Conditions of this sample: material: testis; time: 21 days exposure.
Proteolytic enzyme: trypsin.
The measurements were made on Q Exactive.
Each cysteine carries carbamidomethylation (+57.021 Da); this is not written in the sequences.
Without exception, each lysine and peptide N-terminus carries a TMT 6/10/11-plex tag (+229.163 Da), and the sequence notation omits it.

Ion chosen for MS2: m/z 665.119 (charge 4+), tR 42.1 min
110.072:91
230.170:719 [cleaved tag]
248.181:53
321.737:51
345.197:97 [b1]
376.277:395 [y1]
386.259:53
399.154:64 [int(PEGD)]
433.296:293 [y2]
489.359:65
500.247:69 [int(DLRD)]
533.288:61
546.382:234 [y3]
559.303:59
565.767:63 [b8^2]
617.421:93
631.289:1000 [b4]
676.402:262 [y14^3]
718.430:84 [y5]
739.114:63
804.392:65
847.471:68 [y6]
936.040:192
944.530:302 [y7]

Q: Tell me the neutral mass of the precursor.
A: First m/z − 1.00728, then × 4: 2656.447 Da.

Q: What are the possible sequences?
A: DNGDLRDDLKLPEGDLGK
P(correct): 99%